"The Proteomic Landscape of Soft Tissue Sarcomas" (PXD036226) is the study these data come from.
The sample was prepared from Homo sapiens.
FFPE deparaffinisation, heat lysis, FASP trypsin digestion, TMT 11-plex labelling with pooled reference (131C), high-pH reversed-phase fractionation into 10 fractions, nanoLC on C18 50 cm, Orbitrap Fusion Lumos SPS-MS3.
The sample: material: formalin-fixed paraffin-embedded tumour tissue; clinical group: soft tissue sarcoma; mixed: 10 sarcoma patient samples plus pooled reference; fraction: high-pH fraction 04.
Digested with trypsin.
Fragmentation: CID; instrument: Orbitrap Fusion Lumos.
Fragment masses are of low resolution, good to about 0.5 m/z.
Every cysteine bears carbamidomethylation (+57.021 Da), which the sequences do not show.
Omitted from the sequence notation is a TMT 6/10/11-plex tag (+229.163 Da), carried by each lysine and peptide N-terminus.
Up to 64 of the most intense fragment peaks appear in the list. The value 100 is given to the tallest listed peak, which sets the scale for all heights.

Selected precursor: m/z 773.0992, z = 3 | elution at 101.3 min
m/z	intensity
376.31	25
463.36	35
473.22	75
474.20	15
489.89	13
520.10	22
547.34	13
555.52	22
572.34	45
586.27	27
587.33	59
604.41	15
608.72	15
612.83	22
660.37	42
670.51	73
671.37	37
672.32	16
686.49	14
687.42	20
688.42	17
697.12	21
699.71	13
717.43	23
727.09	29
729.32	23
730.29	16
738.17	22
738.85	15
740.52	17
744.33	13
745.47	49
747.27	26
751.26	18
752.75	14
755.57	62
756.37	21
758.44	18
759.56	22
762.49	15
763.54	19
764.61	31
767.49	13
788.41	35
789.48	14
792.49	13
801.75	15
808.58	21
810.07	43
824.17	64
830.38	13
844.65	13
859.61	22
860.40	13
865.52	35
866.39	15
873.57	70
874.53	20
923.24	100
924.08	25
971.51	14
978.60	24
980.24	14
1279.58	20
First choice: FNLLAHLADDLGHVVPNSR (0.99)
Modified residues: only the fixed ones
Elemental formula: C101[13C]4H166N29[15N]O29
Monoisotopic mass: 2316.2542 Da
Share of listed intensity explained: 60%
Backbone bonds with an ion: 14 of 18
Protein: Large ribosomal subunit protein mL50 (MRPL50, Q8N5N7)
Protein's organism: Homo sapiens
Peak assignments:
m/z 376.31: y3
m/z 473.22: y4
m/z 572.34: y5
m/z 671.37: y6
m/z 808.58: y7
m/z 865.52: y8
m/z 978.60: y9
m/z 489.89: y9++
m/z 547.34: y10++
m/z 1279.58: y12
m/z 697.12: y13++
m/z 604.41: b3
m/z 717.43: b4
m/z 788.41: b5
m/z 520.10: b7++
m/z 555.52: b8++
m/z 612.83: b9++
m/z 670.51: b10++
m/z 727.09: b11++
m/z 755.57: b12++
m/z 824.17: b13++
m/z 873.57: b14++
m/z 923.24: b15++
m/z 587.33: b3-NH3
m/z 463.36: a2 or b6++
m/z 971.51: b16++ or y18++
m/z 474.20: y4 iso1
m/z 672.32: y6 iso1
m/z 789.48: b5 iso1
m/z 866.39: y8 iso1